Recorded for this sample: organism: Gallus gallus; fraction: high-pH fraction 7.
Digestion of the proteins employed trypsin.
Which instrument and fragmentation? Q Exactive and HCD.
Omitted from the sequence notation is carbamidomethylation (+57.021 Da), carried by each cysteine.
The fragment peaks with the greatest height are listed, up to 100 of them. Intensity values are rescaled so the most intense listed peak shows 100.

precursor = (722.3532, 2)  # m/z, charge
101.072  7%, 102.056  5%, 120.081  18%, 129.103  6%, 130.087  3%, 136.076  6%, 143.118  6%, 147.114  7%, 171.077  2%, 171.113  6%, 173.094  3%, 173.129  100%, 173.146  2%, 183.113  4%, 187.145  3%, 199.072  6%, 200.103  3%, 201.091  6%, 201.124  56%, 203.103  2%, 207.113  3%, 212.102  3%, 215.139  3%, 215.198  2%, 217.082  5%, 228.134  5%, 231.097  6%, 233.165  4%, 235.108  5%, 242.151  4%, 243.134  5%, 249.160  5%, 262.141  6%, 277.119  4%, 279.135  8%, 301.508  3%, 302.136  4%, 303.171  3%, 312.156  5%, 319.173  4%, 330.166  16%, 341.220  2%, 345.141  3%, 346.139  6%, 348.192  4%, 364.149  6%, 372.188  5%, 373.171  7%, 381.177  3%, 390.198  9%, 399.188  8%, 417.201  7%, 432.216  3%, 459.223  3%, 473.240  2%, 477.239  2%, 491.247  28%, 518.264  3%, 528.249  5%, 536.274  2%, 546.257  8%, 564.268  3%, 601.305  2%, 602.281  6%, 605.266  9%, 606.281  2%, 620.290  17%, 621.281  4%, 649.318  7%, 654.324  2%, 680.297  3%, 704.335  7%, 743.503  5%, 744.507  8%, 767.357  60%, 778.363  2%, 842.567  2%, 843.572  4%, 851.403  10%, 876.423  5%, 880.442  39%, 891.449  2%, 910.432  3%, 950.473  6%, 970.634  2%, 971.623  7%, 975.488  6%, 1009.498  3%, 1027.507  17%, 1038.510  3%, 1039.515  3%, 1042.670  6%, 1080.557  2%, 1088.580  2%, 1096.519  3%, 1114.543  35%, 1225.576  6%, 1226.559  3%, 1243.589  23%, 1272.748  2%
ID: SLESFIFETQDK 99%
PTMs: none
Monoisotopic mass: 1442.6929 Da
Share of listed intensity explained: 73%
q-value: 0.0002
Precursor neutral mass: 1442.692 Da
Residues the ladder does not order: S1-L2
Fragment assignments:
* 173.129 = a2
* 767.357 = y6
* 201.124 = b2
* 880.442 = y7
* 1114.543 = y9
* 491.247 = y4
* 1243.589 = y10
* 120.081 = imm. F
* 620.290 = y5
* 1027.507 = y8
* 330.166 = b3
* 390.198 = y3
* 546.257 = b5-H2O
* 399.188 = b4-H2O
* 101.072 = imm. Q
* 147.114 = y1
* 417.201 = b4
* 373.171 = y3-NH3
* 346.139 = internal ESF-H2O
* 262.141 = y2
* 129.103 = y1-H2O
* 199.072 = internal ES-H2O
* 364.149 = internal ESF
* 602.281 = y5-H2O
* 1225.576 = y10-H2O
* 231.097 = internal ET
* 102.056 = imm. E
* 312.156 = b3-H2O
* 217.082 = internal ES
* 235.108 = internal SF
* 243.134 = internal LE
* 372.188 = y3-H2O
* 277.119 = internal FE
* 183.113 = b2-H2O
* 348.192 = internal SFI
* 207.113 = internal SF-CO
* 1226.559 = y10-NH3
* 130.087 = y1-NH3
* 564.268 = b5
* 432.216 = y7-NH3++
* 215.139 = internal LE-CO
* 345.141 = internal TQD
* 1009.498 = y8-H2O
* 203.103 = internal ET-CO
* 536.274 = a5
* 473.240 = y4-H2O
* 477.239 = internal LESF